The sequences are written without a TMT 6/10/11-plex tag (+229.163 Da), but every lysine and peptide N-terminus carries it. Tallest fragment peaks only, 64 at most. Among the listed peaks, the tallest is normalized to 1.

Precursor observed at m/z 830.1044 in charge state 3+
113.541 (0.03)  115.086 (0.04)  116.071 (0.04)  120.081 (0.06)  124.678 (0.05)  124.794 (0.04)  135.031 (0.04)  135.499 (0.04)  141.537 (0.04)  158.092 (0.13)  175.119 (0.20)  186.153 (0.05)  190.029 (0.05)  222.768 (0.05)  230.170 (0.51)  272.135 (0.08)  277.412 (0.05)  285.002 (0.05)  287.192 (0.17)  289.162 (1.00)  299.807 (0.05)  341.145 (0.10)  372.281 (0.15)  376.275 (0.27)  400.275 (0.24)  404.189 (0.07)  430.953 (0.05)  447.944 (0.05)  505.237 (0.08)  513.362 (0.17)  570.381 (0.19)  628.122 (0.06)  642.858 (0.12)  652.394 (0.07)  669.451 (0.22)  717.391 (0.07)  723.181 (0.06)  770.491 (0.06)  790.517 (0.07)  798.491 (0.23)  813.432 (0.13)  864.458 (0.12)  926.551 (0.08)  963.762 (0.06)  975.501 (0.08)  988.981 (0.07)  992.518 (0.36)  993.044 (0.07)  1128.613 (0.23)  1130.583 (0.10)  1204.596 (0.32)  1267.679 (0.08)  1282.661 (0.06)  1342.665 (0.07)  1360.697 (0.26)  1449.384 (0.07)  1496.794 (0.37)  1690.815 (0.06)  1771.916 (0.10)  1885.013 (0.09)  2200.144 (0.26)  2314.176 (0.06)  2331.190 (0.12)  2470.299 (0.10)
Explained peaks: 120.081 = imm(F), 158.092 = y(1)-NH3, 175.119 = y(1), 230.170 = intact tag, 272.135 = y(3)-NH3, 287.192 = b(1), 289.162 = y(3), 341.145 = internal PDQ, 372.281 = a(2), 400.275 = b(2), 404.189 = y(4), 505.237 = y(5), 513.362 = b(3), 570.381 = b(4), 642.858 = b(10)²⁺, 669.451 = b(5), 717.391 = y(7), 798.491 = b(6), 864.458 = y(8), 926.551 = b(7), 992.518 = y(9), 1128.613 = b(9), 1204.596 = y(11), 1267.679 = b(10)-NH3, 1360.697 = y(12), 1496.794 = b(12), 1690.815 = y(15), 1771.916 = b(14), 1885.013 = b(15), 2200.144 = b(18), 2314.176 = b(20)
Top candidate: GLLGVEQSDRPDQFLVTDGGR, probability 0.99
Formula: C104[13C]4H175N30[15N]O36 | Calculated monoisotopic mass: 2487.2921 Da | Mass error: -0.3 ppm | Share of listed intensity explained: 74% | Bond coverage: 17 of 20 | Neutral mass: 2487.291 Da | Peptide ends: one end was not made by the enzyme | Stretches of unproven order: S8-D9, P11-D12

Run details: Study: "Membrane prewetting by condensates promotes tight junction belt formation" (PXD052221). In terms of species, the sample is from Canis lupus familiaris. Conditions of this sample: strain: MDCK-II. The proteins had been digested by trypsin. MS/MS acquired on Orbitrap Fusion Lumos.